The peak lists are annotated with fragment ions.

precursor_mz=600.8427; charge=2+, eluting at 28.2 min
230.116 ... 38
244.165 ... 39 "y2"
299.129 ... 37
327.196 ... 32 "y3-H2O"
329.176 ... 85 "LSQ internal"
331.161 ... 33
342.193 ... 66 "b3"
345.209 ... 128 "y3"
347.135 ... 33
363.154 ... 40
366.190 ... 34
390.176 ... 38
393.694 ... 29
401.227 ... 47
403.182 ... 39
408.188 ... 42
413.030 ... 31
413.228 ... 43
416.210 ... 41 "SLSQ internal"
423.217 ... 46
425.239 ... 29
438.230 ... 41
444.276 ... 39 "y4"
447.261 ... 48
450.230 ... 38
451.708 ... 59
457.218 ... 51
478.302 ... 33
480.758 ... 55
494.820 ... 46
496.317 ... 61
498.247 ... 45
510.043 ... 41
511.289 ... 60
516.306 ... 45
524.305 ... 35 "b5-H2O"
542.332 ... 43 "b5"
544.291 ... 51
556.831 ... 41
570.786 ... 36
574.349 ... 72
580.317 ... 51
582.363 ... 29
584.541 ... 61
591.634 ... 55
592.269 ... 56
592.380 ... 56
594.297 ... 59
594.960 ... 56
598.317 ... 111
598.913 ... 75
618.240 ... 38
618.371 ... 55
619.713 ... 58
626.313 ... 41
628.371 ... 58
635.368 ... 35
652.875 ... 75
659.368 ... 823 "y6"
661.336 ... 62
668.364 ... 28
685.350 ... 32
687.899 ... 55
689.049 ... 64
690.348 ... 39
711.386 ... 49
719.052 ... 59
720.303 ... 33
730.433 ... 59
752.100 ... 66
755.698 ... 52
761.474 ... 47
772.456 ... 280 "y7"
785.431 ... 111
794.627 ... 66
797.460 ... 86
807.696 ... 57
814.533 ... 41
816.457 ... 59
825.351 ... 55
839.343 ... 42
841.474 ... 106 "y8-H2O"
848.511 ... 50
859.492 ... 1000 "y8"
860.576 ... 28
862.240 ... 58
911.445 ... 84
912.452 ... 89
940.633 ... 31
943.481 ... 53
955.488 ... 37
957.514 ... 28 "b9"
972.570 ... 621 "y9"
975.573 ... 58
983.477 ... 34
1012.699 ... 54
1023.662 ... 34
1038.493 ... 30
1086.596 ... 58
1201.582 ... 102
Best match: EVISLSQVTPK - confident, 99%
PTMs: none
Share of listed intensity explained: 44%
From protein: Dynamin-like GTPase OPA1, mitochondrial (OPA1, O60313)
Location: 604-614
Species: Homo sapiens
Residues whose order the peaks leave open: E1-V2, S6-Q7, P10-K11

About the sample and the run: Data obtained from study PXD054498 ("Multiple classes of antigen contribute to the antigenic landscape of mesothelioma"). Organism: Homo sapiens. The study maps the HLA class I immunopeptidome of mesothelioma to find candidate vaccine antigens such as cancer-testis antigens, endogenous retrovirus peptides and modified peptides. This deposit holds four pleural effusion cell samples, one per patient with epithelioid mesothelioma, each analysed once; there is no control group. Sample conditions: material: pleural effusion cells; clinical group: epithelioid malignant pleural mesothelioma; extract: HLA class I peptides (W6/32 immunoprecipitation). Enzyme field: none; sample not digested. Instrument of acquisition: Bruker Daltonics timsTOF series.